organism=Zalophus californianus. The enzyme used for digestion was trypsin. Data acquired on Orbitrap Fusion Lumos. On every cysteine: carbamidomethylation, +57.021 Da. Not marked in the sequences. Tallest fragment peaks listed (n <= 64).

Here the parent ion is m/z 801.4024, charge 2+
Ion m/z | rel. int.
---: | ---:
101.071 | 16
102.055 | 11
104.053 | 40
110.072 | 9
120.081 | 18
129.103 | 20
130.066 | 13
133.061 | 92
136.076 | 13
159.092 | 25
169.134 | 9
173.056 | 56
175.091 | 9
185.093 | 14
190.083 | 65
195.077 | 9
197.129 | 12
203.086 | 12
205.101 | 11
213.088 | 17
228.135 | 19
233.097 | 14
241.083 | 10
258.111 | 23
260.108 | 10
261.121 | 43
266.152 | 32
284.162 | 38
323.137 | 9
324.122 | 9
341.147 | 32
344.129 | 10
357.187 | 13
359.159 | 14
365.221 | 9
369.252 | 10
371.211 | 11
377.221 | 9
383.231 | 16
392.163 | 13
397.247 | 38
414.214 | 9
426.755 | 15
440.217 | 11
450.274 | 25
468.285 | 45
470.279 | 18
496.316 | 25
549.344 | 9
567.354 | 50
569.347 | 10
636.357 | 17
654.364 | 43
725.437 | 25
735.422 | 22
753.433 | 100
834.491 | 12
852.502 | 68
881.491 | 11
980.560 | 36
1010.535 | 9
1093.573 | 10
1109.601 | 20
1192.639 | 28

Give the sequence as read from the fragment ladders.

The neutral mass calculated from the precursor m/z 801.4024 and charge 2+ is 1600.790 Da.

y series from the C-terminal end, starting value H2O + H+ (19.018):
y1 133.061: +114.043 = N
y2 190.083: +57.022 = G
y3 261.121: +71.038 = A
y4 392.163: +131.042 = M
End of the y ladder to MH+: 1209.63 = a gap of unknown composition

The b series is read from the N-terminus and starts from a proton (1.007):
b2 197.129: +196.122 = a gap that could be P + V
b3 284.162: +87.033 = S
b4 383.231: +99.069 = V
b5 496.316: +113.085 = L/I
b6 567.354: +71.038 = A
b7 753.433: +186.079 = W
b8 852.502: +99.069 = V
b9 980.560: +128.058 = Q
b10 1109.601: +129.041 = E

The complement of y 392.163 lies 101.04 from b 1109.601: T

Reading, N- to C-terminus: [gap 196.122]SVLAWVQETMAGN (unresolved stretches are given as masses). L is written for L/I.

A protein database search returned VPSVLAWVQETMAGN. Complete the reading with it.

- VP: calculated 196.121, observed 196.122
Total: 1600.792 Da calculated, 1600.790 Da from the precursor.

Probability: 99%
Annotated peaks: 753.433 (b_7) | 133.061 (y_1) | 852.502 (b_8) | 190.083 (y_2) | 173.056 (y_2-NH3) | 567.354 (b_6) | 468.285 (int PSVLA) | 654.364 (int PSVLAW) | 261.121 (y_3) | 104.053 (imm M) | 284.162 (b_3) | 397.247 (int PSVL) | 980.560 (b_9) | 266.152 (b_3-H2O) | 341.147 (int QET-H2O) | 1192.639 (b_11-H2O) | 159.092 (imm W) | 725.437 (a_7) | 496.316 (b_5) | 258.111 (int QE) | 735.422 (b_7-H2O) | 1109.601 (b_10) | 228.135 (int VQ) | 470.279 (int VLAW) | 101.071 (imm Q) | 383.231 (b_4) | 359.159 (int QET) | 185.093 (int PS) | 233.097 (int TM) | 392.163 (y_4) | 203.086 (int MA) | 197.129 (b_2) | 834.491 (b_8-H2O) | 371.211 (int LAW) | 102.055 (imm E) | 205.101 (int TM-CO) | 260.108 (int MAG) | 549.344 (b_6-H2O) | 365.221 (b_4-H2O) | 414.214 (int WVQ) | 175.091 (int MA-CO) | 169.134 (a_2)